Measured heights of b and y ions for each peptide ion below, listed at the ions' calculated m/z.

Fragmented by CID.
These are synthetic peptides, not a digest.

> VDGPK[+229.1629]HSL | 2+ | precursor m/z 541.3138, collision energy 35
356.1928	50	y(3)
369.1768	70	b(4)
405.7554	30	y(5)++
432.2505	220	b(6)++
434.2661	999	y(6)++
475.7665	220	b(7)++
491.7796	90	y(7)++
726.4348	40	b(5)
863.4937	10	b(6)

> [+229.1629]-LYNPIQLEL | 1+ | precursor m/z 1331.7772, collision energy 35
506.3176	140	b(2)
620.3605	569	b(3)
712.4240	60	y(6)
717.4133	160	b(4)
826.4669	20	y(7)
830.4974	390	b(5)
958.5559	949	b(6)
1071.6400	769	b(7)
1200.6826	999	b(8)

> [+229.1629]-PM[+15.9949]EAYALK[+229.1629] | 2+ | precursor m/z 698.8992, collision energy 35
376.2757	666	y(1)
489.3598	500	y(2)
560.3969	500	y(3)
603.3010	333	b(3)
674.3381	333	b(4)
723.4603	666	y(4)
794.4974	999	y(5)
837.4014	166	b(5)
908.4385	333	b(6)
923.5400	333	y(6)
1021.5226	333	b(7)

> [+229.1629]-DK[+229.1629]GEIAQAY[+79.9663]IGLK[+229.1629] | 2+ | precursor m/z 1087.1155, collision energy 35
345.1971	50	b(1)
376.2757	280	y(1)
489.3598	80	y(2)
546.3813	150	y(3)
600.8531	30	b(7)++
636.3716	30	b(8)++
643.3596	20	y(9)++
659.4653	120	y(4)
702.4550	80	b(2)
707.8809	10	y(10)++
757.8865	10	b(9)++
759.4765	70	b(3)
814.4285	50	b(10)++
842.9392	60	b(11)++
888.5191	170	b(4)
899.4813	50	b(12)++
902.4950	130	y(5)
915.0206	999	y(12)++
973.5321	200	y(6)
1001.6031	220	b(5)
1072.6403	140	b(6)
1101.5907	10	y(7)
1172.6278	130	y(8)
1200.6989	130	b(7)
1271.7360	70	b(8)
1285.7119	100	y(9)
1414.7544	10	y(10)
1471.7759	60	y(11)
1514.7656	50	b(9)
1627.8497	70	b(10)
1684.8712	10	b(11)
1797.9552	50	b(12)
1829.0338	60	y(12)

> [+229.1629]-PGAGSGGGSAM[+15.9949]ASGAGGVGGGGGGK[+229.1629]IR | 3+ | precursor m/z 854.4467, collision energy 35
288.2030	39	y(2)
380.2556	39	y(5)++
384.2444	137	b(2)
408.7663	98	y(6)++
437.2770	78	y(7)++
455.2816	509	b(3)
465.7878	118	y(8)++
494.2985	333	y(9)++
512.3030	137	b(4)
543.8327	98	y(10)++
572.3434	196	y(11)++
599.3350	196	b(5)
600.8541	450	y(12)++
636.3727	294	y(13)++
645.4609	59	y(3)
656.3565	157	b(6)
664.8834	490	y(14)++
702.4824	59	y(4)
708.3995	274	y(15)++
713.3780	118	b(7)
743.9180	294	y(16)++
759.5038	98	y(5)
770.3994	215	b(8)
816.5253	118	y(6)
817.4357	157	y(17)++
857.4315	137	b(9)
873.5468	118	y(7)
896.4703	59	y(19)++
924.9810	39	y(20)++
928.4686	411	b(10)
930.5682	274	y(8)
953.4918	78	y(21)++
982.0025	137	y(22)++
987.5897	999	y(9)
1025.5186	98	y(23)++
1054.0292	529	y(24)++
1075.5040	215	b(11)
1086.6581	274	y(10)
1089.5477	137	y(25)++
1118.0585	157	y(26)++
1137.5685	118	b(25)++
1143.6796	157	y(11)
1146.5411	176	b(12)
1194.1105	333	b(26)++
1200.7010	411	y(12)
1233.5731	157	b(13)
1271.7382	78	y(13)
1290.5946	59	b(14)
1328.7596	157	y(14)
1361.6317	98	b(15)
1415.7916	157	y(15)
1418.6532	39	b(16)
1475.6747	39	b(17)
1486.8287	78	y(16)
1574.7430	78	b(18)

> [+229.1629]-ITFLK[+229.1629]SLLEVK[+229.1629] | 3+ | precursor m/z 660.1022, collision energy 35
343.2543	240	b(1)
359.2390	20	y(4)++
376.2757	370	y(1)
415.7811	30	y(5)++
444.3019	90	b(2)
475.3441	370	y(2)
531.3598	260	b(5)++
574.8758	290	b(6)++
591.3704	80	b(3)
604.3867	350	y(3)
631.4178	999	b(7)++
637.9260	260	y(7)++
687.9599	519	b(8)++
694.4681	150	y(8)++
704.4544	80	b(4)
717.4708	500	y(4)
752.4812	689	b(9)++
768.0023	190	y(9)++
802.0154	170	b(10)++
818.5261	460	y(10)++
830.5549	120	y(5)
917.5869	180	y(6)
1061.7123	10	b(5)
1261.8284	10	b(7)
1274.8448	10	y(7)
1374.9125	10	b(8)
1503.9551	10	b(9)

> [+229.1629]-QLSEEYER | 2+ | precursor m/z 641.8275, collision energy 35
304.1616	20	y(2)
358.2288	320	b(1)
467.2249	599	y(3)
471.3128	240	b(2)
558.3448	140	b(3)
596.2675	480	y(4)
687.3875	519	b(4)
725.3101	80	y(5)
812.3421	300	y(6)
816.4301	999	b(5)
925.4261	410	y(7)
979.4934	290	b(6)
1108.5360	609	b(7)

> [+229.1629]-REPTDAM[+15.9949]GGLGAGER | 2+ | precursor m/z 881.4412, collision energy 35
386.2713	40	b(1)
515.3139	50	b(2)
659.3471	10	y(7)
713.4144	10	b(4)
716.3686	20	y(8)
794.3854	30	b(14)++
828.4413	999	b(5)
863.4040	70	y(9)
934.4411	559	y(10)
1247.5685	60	y(13)
1376.6111	20	y(14)
1587.7634	70	b(14)

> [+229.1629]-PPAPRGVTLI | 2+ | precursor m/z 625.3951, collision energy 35
245.1860	70	y(2)
327.2230	28	b(1)
346.2336	14	y(3)
374.7370	267	b(5)++
403.2477	56	b(6)++
452.7820	70	b(7)++
462.2873	14	y(9)++
495.3128	676	b(3)
502.3235	14	y(5)
503.3058	464	b(8)++
559.8478	732	b(9)++
592.3656	42	b(4)
748.4667	84	b(5)
755.4774	225	y(7)
826.5145	70	y(8)
904.5566	56	b(7)
923.5673	999	y(9)
1005.6043	113	b(8)
1118.6884	70	b(9)

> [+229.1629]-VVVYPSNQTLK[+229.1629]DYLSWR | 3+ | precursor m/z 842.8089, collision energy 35
329.2386	240	b(1)
361.1983	30	y(2)
428.3070	290	b(2)
448.2303	70	y(3)
527.3754	410	b(3)
561.3143	50	y(4)
655.3770	60	y(8)++
690.4388	460	b(4)
705.9008	60	y(9)++
724.3777	999	y(5)
769.9301	50	y(10)++
787.4915	20	b(5)
826.9515	60	y(11)++
870.4675	40	y(12)++
874.5236	40	b(6)
902.0245	699	b(12)++
918.9939	639	y(13)++
983.5562	140	b(13)++
988.5665	30	b(7)
1000.5256	420	y(14)++
1040.0981	110	b(14)++
1050.0598	400	y(15)++
1083.6141	120	b(15)++
1099.5940	759	y(16)++
1116.6251	30	b(8)
1176.6538	180	b(16)++
1196.6625	70	y(7)
1217.6727	20	b(9)
1309.7466	40	y(8)
1330.7568	20	b(10)
1410.7943	40	y(9)
1538.8528	10	y(10)
1652.8958	10	y(11)
1739.9279	10	y(12)
1836.9806	60	y(13)

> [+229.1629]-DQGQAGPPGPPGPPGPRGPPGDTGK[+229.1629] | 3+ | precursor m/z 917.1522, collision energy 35
345.1971	250	b(1)
376.2757	42	y(1)
473.2557	42	b(2)
530.2772	42	b(3)
534.3448	500	y(3)
658.3358	208	b(4)
729.3729	208	b(5)
731.4042	125	y(13)++
759.9149	42	y(14)++
786.3943	333	b(6)
803.4460	42	y(6)
808.4413	83	y(15)++
856.9677	250	y(16)++
883.4471	125	b(7)
885.4785	208	y(17)++
896.9683	250	b(17)++
934.0048	125	y(18)++
957.5203	83	y(8)
974.0054	83	b(19)++
982.5312	416	y(19)++
1011.0419	416	y(20)++
1037.5214	166	b(9)
1046.5605	291	y(21)++
1051.0425	42	b(21)++
1108.5559	999	b(22)++
1139.1005	166	y(23)++
1203.1298	458	y(24)++
1288.6483	125	b(12)

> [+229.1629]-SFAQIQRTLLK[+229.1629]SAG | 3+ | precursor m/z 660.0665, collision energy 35
317.2022	242	b(1)
352.7289	30	y(5)++
409.2709	76	y(6)++
459.7947	45	y(7)++
464.2707	333	b(2)
530.8087	787	b(7)++
535.3077	726	b(3)
537.8453	197	y(8)++
581.3325	333	b(8)++
591.3663	711	y(4)
601.8746	393	y(9)++
637.8746	575	b(9)++
663.3663	666	b(4)
694.4166	212	b(10)++
704.4504	802	y(5)
722.4459	318	y(11)++
757.9644	787	y(12)++
776.4504	726	b(5)
817.5345	530	y(6)
831.4987	999	y(13)++
873.0455	121	b(11)++
904.5090	590	b(6)
916.5615	76	b(12)++
918.5822	908	y(7)
1060.6101	45	b(7)
1074.6832	30	y(8)
1161.6577	136	b(8)
1202.7418	45	y(9)
1274.7418	45	b(9)
1315.8259	15	y(10)
1387.8259	136	b(10)